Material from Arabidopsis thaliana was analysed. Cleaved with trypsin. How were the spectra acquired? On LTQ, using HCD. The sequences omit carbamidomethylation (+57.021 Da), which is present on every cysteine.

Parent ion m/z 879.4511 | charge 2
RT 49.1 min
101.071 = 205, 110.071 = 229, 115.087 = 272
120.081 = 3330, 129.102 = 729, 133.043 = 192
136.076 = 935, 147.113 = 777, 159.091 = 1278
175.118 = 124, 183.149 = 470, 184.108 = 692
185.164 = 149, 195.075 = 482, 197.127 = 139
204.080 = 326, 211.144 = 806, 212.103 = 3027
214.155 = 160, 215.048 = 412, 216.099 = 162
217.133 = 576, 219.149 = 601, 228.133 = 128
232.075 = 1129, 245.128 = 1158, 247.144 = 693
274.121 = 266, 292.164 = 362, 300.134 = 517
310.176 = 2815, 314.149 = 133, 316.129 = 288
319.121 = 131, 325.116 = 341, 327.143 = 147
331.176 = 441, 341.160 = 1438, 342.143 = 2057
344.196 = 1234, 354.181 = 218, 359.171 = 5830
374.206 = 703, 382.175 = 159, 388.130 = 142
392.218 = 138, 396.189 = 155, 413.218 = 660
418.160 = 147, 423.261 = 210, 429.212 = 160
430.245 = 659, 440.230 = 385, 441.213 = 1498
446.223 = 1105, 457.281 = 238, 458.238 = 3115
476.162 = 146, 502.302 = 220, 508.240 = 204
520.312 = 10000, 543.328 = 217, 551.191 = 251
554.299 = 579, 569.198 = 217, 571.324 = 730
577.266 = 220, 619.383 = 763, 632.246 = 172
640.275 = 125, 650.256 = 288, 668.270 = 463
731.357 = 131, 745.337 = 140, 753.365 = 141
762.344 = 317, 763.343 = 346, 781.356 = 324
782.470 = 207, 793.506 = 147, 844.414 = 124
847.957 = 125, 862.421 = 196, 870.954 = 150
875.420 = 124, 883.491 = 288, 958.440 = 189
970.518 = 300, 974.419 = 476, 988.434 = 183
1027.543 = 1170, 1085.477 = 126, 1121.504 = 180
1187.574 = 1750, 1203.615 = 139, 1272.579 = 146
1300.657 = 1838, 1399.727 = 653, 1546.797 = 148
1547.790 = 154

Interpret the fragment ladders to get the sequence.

The neutral mass calculated from the precursor m/z 879.4511 and charge 2+ is 1756.888 Da.

y ladder as read from the C-terminus, with water plus a proton (19.018) as the base:
y1 147.113: +128.095 = K
y2 310.176: +163.063 = Y
y3 423.261: +113.085 = L/I
y4 520.312: +97.051 = P
y5 619.383: +99.071 = V
y7 883.491: +264.108 = perhaps T + Y (order unknown)
y8 970.518: +87.027 = S
y9 1027.543: +57.025 = G
y10 1187.574: +160.031 = C(+57.02)
y11 1300.657: +113.083 = L/I
y12 1399.727: +99.070 = V
y13 1546.797: +147.070 = F
MH+ - last y ion: 211.10 = perhaps N + P (order unknown)

b series | from N-terminus | start H+ (1.007):
b2 212.103: +211.096 = perhaps N + P (order unknown)
b3 359.171: +147.068 = F
b4 458.238: +99.067 = V
b5 571.324: +113.086 = L/I
b6 731.357: +160.033 = C(+57.02)

These singly charged ions give only part of the sequence: [gap 211.096]FVLCGS[gap 264.108]VPLYK. Mass does not tell L from I, so L stands for either.

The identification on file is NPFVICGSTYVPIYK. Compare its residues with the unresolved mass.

Gap 211.096 -> NP (211.096)
Gap 264.108 -> TY (264.111)
Whole peptide: calculated 1756.886 Da, measured 1756.888.

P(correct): 0.99
Peak assignments: 520.31: y4; 359.17: b3; 120.08: immonium F; 458.24: b4; 212.10: b2; 310.18: y2; 342.14: b3-17; 1300.66: y11; 1187.57: y10; 441.21: b4-17; 341.16: b3-18; 344.20: int. PFV; 1027.54: y9; 245.13: int. PF; 136.08: immonium Y; 211.14: int. PI; 147.11: y1; 619.38: y5; 571.32: b5; 129.10: y1-18; 374.21: int. PIY; 247.14: int. FV; 184.11: a2; 430.25: a4; 1399.73: y12; 219.15: int. FV-28; 554.30: b5-17; 217.13: int. PF-28; 195.08: b2-17; 183.15: int. PI-28; 331.18: a3; 440.23: b4-18; 292.16: y2-18; 970.52: y8; 883.49: y7; 274.12: int. IC; 457.28: int. PFVI; 502.30: y4-18; 543.33: a5; 423.26: y3; 133.04: immonium C(cam); 958.44: b9-18; 1121.50: b10-18; 1547.79: y13+i; 1546.80: y13; 197.13: int. VP; 731.36: b6